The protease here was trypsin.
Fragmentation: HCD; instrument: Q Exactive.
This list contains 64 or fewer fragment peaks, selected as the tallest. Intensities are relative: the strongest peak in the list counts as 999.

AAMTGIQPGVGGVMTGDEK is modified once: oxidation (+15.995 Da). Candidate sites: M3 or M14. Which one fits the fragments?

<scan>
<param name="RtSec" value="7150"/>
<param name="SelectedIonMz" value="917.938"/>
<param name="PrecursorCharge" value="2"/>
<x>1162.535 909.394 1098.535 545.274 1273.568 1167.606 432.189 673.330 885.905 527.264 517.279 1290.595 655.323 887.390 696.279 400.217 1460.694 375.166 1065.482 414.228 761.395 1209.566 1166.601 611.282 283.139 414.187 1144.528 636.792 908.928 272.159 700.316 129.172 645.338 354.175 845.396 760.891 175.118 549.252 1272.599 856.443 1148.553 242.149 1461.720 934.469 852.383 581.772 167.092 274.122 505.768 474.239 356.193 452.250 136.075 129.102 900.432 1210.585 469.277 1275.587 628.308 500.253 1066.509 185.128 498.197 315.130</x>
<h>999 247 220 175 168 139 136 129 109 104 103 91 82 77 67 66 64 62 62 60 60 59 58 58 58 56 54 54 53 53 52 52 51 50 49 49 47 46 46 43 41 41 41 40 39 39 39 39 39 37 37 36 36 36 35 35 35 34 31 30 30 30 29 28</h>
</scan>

On the basis of b6 at 545.274, y9 at 909.394 and y12 at 1162.535, the site that fits is M14, not M3. site: M14 | peptide: AAMTGIQPGVGGVM(+15.99)TGDEK.

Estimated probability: 99%
Peak assignments:
129.10: y1-H2O
242.15: internal-IQ
272.16: internal-TGI
274.12: b3
283.14: internal-QPG
375.17: b4
400.22: internal-TGIQ
432.19: b5
517.28: a6
527.26: b6-H2O
545.27: b6
549.25: y5
581.77: y12++
636.79: y13-H2O++
645.34: a7
655.32: b7-H2O
673.33: b7
696.28: y6
845.40: y9-CH4SO
852.38: y8
908.93: precursor-H2O++
909.39: y9
1065.48: y11
1098.54: y12-CH4SO
1144.53: y12-H2O
1162.54: y12
1273.57: y13-NH3
1290.60: y13
1460.69: y15